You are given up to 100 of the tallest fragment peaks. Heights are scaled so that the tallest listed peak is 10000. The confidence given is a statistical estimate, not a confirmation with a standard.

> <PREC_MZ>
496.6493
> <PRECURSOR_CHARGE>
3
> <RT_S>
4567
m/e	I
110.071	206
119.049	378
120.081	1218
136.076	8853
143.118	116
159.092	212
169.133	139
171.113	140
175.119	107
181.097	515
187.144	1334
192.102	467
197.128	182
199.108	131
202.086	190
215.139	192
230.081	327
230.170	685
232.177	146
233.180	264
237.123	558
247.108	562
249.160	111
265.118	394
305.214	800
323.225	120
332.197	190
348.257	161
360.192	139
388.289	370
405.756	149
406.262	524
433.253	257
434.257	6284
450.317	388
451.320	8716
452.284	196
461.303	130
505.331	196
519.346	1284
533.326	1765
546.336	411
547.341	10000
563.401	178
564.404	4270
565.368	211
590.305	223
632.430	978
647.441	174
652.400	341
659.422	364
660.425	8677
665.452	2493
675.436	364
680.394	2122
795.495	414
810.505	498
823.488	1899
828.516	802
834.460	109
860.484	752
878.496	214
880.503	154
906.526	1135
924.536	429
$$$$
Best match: [TMTpro]-EILYTLK[TMTpro]
Reliability: tentative
Not ruled out: [TMTpro]-EIIYTLK[TMTpro] (tentative)
These differ only by I and L, which have the same mass.
Precursor neutral mass: 1486.926 Da
Labelled peaks for the leading candidate: 451.320 = y1 +K[TMTpro], 564.404 = y2 +L, 665.452 = y3 +T, 828.516 = y4 +Y, 434.257 = b1 +[TMTpro]-E, 547.341 = b2 +I, 660.425 = b3 +L, 823.488 = b4 +Y, 924.536 = b5 +T, 647.441 = y3-H2O, 810.505 = y4-H2O, 405.756 = y4-H2O++, 906.526 = b5-H2O, 406.262 = a1, 519.346 = a2, 632.430 = a3, 795.495 = a4, 187.144 = internal-TL-CO, 197.128 = internal-TL-H2O, 215.139 = internal-TL, 237.123 = internal-YT-CO, 247.108 = internal-YT-H2O, 265.118 = internal-YT, 136.076 = immonium Y, 305.214 = cleaved tag

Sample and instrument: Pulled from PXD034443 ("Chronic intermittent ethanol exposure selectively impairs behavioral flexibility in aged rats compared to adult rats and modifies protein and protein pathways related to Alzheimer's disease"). The biological material was derived from Rattus norvegicus. Sample details: material: hippocampus; time: young adult (8 weeks old at start); tmt mix: ethanol gavage and water gavage rats; fraction: 11. The proteins had been digested by trypsin. Instrument for these spectra: Q Exactive HF.